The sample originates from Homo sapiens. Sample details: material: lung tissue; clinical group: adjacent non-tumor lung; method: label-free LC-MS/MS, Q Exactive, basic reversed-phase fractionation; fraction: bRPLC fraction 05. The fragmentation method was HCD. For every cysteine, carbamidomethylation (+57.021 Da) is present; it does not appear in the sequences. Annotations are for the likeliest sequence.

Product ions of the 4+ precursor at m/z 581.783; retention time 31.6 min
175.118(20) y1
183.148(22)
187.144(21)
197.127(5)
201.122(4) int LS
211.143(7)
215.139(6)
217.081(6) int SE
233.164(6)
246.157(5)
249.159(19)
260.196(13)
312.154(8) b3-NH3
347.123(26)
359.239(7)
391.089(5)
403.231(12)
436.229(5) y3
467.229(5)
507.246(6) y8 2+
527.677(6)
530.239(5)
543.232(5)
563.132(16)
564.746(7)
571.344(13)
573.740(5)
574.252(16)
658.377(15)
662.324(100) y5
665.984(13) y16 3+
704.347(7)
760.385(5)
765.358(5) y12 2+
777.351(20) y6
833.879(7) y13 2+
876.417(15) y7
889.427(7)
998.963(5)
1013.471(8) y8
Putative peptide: SQLSELHCDKLHVDPENFR
Conf.: 0.98
PTMs: only the fixed ones
Formula: C99H154N30O33S
Cleavages seen: 9 of 18
From protein: Hemoglobin subunit delta (HBD, P02042)
Position in protein: 87-105
Observed mass: 2323.103 Da